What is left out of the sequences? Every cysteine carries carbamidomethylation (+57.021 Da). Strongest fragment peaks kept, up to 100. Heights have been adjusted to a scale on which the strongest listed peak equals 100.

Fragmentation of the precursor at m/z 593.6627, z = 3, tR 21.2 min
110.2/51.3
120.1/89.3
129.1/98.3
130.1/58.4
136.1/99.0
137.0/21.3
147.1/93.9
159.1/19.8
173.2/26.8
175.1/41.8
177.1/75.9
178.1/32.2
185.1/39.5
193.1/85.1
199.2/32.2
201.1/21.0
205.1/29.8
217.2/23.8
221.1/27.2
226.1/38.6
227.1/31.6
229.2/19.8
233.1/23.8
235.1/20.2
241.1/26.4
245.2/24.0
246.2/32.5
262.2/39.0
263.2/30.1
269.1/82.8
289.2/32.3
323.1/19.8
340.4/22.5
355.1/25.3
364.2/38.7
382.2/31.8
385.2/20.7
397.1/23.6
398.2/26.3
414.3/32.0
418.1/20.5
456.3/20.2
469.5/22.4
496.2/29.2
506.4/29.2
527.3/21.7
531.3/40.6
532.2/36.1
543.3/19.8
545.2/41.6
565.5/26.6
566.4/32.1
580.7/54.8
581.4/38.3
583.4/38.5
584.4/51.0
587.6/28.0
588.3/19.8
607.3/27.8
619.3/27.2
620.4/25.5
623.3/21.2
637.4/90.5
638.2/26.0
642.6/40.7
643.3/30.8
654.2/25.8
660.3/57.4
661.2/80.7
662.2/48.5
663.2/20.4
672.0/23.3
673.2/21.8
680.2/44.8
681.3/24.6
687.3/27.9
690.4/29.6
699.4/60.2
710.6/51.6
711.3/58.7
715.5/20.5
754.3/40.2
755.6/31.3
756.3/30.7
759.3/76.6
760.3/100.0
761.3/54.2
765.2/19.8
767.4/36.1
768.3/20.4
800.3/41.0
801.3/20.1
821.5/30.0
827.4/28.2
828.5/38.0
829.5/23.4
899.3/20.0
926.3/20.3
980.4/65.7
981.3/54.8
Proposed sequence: HMLLASGGGQHAIFLVK
Chance of being right: 99%
Chemical formula: C81H131N23O20S
Precursor mass error: +0.1 ppm
Share of listed intensity explained: 30%
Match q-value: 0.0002
Source protein: Regulator of chromosome condensation (Rcc1, P25171)
Position in protein: 400-416
Neutral mass: 1777.966 Da
Marked peaks: 110.2 -> imm(H) | 120.1 -> imm(F) | 129.1 -> y1-H2O | 147.1 -> y1 | 229.2 -> y2-NH3 | 241.1 -> a2 | 246.2 -> y2 | 269.1 -> b2 | 382.2 -> b3 | 506.4 -> y4 | 545.2 -> b11^2 or b16^3 | 566.4 -> b5 | 580.7 -> b12^2 | 607.3 -> y12^2 | 619.3 -> y5 | 637.4 -> b13^2 | 643.3 -> y13^2 | 690.4 -> y6 | 699.4 -> y14^2 | 711.3 -> b14^2 | 756.3 -> y15^2 | 767.4 -> b8 or b15^2 | 821.5 -> y16^2 | 827.4 -> y7

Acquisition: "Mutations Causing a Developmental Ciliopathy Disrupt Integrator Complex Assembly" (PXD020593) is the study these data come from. Species listed for the study: Drosophila melanogaster and Homo sapiens. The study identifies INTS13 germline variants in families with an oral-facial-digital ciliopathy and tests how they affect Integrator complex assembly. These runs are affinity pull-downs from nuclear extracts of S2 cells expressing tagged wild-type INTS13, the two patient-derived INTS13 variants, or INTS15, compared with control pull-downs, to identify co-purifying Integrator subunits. The proteins underwent trypsin digestion. Data were collected on Orbitrap Fusion. MS2 resolution: low (0.5 m/z tolerance).